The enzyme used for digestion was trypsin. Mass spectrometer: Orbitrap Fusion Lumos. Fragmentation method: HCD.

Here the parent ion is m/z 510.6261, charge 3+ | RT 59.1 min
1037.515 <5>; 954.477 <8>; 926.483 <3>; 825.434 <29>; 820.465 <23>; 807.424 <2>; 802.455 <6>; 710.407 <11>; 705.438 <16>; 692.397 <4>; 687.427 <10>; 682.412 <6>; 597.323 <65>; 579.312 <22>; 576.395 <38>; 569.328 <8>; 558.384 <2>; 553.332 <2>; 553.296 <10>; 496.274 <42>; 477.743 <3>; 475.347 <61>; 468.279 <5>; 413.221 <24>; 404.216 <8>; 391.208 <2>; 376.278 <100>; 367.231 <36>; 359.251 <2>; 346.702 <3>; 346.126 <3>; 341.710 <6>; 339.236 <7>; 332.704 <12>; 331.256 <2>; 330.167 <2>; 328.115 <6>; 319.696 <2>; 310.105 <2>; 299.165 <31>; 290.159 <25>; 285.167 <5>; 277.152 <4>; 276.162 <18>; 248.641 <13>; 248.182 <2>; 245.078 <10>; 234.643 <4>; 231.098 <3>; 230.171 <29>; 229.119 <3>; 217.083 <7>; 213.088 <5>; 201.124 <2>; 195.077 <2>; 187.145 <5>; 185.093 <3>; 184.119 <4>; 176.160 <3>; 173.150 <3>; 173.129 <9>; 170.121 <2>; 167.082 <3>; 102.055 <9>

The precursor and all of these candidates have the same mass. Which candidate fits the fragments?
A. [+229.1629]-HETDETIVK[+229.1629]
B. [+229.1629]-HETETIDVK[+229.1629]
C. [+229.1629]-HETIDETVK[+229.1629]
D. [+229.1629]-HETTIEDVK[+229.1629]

C, sequence [+229.1629]-HETIDETVK[+229.1629].

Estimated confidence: 99%
Annotation: 102.055 -> E immonium, 173.129 -> int TV-CO, 184.119 -> b1++, 201.124 -> int TV, 213.088 -> int ET-H2O, 217.083 -> int DE-CO, 229.119 -> int ID, 230.171 -> cleaved tag, 231.098 -> int ET, 245.078 -> int DE, 248.641 -> b2++, 290.159 -> b3-H2O++, 299.165 -> b3++, 328.115 -> int DET-H2O, 330.167 -> int TID, 339.236 -> a1, 346.126 -> int DET, 346.702 -> b4-H2O++, 359.251 -> y1-NH3, 367.231 -> b1, 376.278 -> y1, 404.216 -> b5-H2O++, 413.221 -> b5++, 468.279 -> a2, 475.347 -> y2, 477.743 -> b6++, 496.274 -> b2, 558.384 -> y3-H2O, 569.328 -> a3, 576.395 -> y3, 579.312 -> b3-H2O, 597.323 -> b3, 682.412 -> a4, 687.427 -> y4-H2O, 692.397 -> b4-H2O, 705.438 -> y4, 710.407 -> b4, 802.455 -> y5-H2O, 807.424 -> b5-H2O, 820.465 -> y5, 825.434 -> b5, 926.483 -> a6, 954.477 -> b6, 1037.515 -> b7-H2O